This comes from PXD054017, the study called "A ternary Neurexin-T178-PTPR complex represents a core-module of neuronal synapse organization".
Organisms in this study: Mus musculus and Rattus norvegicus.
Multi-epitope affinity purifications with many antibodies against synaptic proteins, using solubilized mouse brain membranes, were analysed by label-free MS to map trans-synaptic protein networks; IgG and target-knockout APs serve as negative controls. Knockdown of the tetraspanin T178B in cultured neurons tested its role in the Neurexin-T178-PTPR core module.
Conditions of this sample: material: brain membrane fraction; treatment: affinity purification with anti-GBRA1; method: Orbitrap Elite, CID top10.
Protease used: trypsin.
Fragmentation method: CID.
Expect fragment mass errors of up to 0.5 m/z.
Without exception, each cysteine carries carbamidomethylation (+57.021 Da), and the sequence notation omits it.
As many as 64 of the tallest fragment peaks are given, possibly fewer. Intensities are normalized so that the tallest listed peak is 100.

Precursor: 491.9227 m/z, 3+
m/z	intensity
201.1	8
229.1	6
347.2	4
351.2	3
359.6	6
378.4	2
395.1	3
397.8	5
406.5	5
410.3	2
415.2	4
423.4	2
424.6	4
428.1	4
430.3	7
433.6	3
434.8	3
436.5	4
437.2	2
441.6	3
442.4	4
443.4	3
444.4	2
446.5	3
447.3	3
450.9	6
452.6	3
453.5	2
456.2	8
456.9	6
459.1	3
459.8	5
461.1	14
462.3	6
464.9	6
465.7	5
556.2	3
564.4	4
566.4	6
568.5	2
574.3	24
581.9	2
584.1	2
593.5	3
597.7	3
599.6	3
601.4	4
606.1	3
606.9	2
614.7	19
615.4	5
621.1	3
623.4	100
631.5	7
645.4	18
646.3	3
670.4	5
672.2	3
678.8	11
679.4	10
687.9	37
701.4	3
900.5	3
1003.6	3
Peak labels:
  347.2 y3 +LSK
  461.1 y4 +N
  574.3 y5 +L
  645.4 y6 +A
  1003.6 y9 +DDQ
  566.4 y10++ +K
  623.4 y11++ +N
  687.9 y12++ +E
  229.1 b2 +VE
  701.4 b6
  900.5 b8 +QA
  678.8 y12-H2O++
  201.1 a2
  614.7 y11-H2O++ or y11-NH3++
  462.3 y4 isotope
  646.3 y6 isotope
Candidate: VENKDDQALNLSK
Reliability: 99%
Molecular formula: C61H104N18O24; Theoretical neutral mass: 1472.7471 Da; Mass error: -0.6 ppm; Matched intensity: 58%